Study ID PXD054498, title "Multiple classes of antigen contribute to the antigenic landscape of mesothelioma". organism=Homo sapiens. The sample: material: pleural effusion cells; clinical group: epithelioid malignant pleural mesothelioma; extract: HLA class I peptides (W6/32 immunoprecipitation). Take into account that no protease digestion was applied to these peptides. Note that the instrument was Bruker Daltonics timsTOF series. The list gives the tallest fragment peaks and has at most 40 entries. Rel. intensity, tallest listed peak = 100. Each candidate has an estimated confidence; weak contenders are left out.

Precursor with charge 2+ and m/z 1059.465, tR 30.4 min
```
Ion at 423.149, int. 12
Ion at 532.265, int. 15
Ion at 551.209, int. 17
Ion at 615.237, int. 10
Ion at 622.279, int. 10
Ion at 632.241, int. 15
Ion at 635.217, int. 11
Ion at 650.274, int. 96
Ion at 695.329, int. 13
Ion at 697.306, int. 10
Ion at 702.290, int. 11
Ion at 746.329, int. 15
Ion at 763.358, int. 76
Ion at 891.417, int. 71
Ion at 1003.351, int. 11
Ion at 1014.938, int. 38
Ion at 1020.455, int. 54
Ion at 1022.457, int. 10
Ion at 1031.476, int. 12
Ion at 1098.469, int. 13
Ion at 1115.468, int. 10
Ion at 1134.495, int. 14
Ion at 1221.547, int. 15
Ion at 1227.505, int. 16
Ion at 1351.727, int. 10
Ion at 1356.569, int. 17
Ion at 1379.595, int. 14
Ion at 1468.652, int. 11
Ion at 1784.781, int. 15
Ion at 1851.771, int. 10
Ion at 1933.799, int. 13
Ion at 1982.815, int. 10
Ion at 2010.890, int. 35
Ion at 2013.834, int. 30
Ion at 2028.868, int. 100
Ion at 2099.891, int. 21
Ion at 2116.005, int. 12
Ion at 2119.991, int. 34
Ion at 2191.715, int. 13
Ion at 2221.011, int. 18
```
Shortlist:
- SGYDQVLQENSSDYQSNLA (99%)
Modifications: none
Calculated mass: 2116.9185 Da
Matched intensity: 65%
Protein match: Heterogeneous nuclear ribonucleoprotein H2 (HNRNPH2, P55795)
Protein positions: 431-449
Taxon: Homo sapiens
Annotation:
```
Ion at 423.149, int. 12 (b4)
Ion at 532.265, int. 15 (y5)
Ion at 551.209, int. 17 (b5)
Ion at 615.237, int. 10 (none)
Ion at 622.279, int. 10 (a6)
Ion at 632.241, int. 15 (none)
Ion at 635.217, int. 11 (none)
Ion at 650.274, int. 96 (b6)
Ion at 695.329, int. 13 (y6)
Ion at 697.306, int. 10 (none)
Ion at 702.290, int. 11 (none)
Ion at 746.329, int. 15 (b7-NH3)
Ion at 763.358, int. 76 (b7)
Ion at 891.417, int. 71 (b8)
Ion at 1003.351, int. 11 (none)
Ion at 1014.938, int. 38 (none)
Ion at 1020.455, int. 54 (b9)
Ion at 1022.457, int. 10 (none)
Ion at 1031.476, int. 12 (none)
Ion at 1098.469, int. 13 (y10)
Ion at 1115.468, int. 10 (none)
Ion at 1134.495, int. 14 (b10)
Ion at 1221.547, int. 15 (b11)
Ion at 1227.505, int. 16 (y11)
Ion at 1351.727, int. 10 (none)
Ion at 1356.569, int. 17 (none)
Ion at 1379.595, int. 14 (none)
Ion at 1468.652, int. 11 (y13)
Ion at 1784.781, int. 15 (none)
Ion at 1851.771, int. 10 (none)
Ion at 1933.799, int. 13 (none)
Ion at 1982.815, int. 10 (none)
Ion at 2010.890, int. 35 (b18-H2O)
Ion at 2013.834, int. 30 (y18-NH3)
Ion at 2028.868, int. 100 (b18)
Ion at 2099.891, int. 21 (none)
Ion at 2116.005, int. 12 (none)
Ion at 2119.991, int. 34 (none)
Ion at 2191.715, int. 13 (none)
Ion at 2221.011, int. 18 (none)
```